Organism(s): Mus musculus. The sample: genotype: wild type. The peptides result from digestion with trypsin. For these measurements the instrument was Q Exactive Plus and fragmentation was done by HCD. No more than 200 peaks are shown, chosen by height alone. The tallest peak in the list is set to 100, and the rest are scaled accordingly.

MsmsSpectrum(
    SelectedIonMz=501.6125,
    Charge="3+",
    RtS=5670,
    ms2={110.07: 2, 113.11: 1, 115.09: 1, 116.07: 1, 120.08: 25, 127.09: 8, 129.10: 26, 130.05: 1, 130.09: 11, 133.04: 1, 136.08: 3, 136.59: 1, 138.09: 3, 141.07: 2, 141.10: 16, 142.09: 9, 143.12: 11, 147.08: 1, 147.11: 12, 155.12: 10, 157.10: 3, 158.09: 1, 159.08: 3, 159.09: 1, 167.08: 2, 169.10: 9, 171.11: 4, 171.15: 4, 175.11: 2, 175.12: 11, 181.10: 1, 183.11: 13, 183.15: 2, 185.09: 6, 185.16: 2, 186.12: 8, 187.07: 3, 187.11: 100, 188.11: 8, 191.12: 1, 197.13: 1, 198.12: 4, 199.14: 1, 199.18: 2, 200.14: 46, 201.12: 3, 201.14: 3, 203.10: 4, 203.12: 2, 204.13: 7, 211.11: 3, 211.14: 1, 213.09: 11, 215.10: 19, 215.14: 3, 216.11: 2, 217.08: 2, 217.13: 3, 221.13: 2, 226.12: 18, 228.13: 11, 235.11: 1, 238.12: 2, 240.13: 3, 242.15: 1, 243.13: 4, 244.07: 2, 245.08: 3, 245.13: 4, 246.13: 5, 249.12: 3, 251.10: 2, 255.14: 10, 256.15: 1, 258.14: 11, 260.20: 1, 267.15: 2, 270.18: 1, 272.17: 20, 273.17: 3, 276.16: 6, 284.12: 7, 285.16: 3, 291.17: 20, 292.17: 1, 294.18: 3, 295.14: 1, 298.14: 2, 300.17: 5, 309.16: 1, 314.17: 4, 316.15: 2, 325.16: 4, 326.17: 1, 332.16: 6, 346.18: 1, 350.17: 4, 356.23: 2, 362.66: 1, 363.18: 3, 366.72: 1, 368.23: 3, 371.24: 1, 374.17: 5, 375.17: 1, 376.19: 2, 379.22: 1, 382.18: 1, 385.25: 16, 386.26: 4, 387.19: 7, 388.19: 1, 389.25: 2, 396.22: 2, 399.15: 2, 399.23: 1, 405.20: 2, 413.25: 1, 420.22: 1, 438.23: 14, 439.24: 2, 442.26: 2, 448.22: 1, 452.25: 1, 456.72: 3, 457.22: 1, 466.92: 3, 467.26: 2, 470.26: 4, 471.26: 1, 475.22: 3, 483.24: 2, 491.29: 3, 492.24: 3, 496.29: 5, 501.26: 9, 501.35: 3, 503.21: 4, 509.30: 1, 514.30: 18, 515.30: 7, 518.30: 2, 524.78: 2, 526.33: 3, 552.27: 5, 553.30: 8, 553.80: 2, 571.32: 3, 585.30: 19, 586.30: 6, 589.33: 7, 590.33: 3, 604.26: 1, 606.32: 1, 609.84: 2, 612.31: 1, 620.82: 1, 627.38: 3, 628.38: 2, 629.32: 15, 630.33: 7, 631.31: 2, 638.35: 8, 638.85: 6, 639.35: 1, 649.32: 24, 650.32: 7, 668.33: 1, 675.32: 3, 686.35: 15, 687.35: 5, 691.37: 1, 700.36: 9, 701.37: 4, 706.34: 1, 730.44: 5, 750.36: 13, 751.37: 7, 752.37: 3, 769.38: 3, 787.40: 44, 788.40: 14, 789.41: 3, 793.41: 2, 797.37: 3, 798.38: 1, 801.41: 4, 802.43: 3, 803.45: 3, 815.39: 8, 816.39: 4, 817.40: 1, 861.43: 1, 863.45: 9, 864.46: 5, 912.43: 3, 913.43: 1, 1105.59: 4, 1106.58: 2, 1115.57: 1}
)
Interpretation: NLGIGK[+57.0215]ITPFEEK
How sure: 75%
Peaks accounted for: immonium F 120.08; y1-18 129.10; y1-17 130.09; y1 147.11; a2 200.14; a2 M+1 201.14; y3^2 203.10; b2-17 211.11; b2 228.13; y2-18 258.14; y2 276.16; b3 285.16; y5^2 325.16; int TPF 346.18; int IGK[+57.0215] 356.23; b7-18^2 368.23; int PFE 374.17; int PFE M+1 375.17; y3-18 387.19; y3-18 M+1 388.19; y3 405.20; int GIGK[+57.0215] 413.25; b5-17 438.23; b5-17 M+1 439.24; int PFEE 503.21; y8^2 524.78; y4 552.27; y9^2 553.30; y9^2 M+1 553.80; y10^2 609.84; y5-18 631.31; y11^2 638.35; y11^2 M+1 638.85; y11^2 M+2 639.35; y5 649.32; y5 M+1 650.32; y6 750.36; y7 863.45; y7 M+1 864.46; y9 1105.59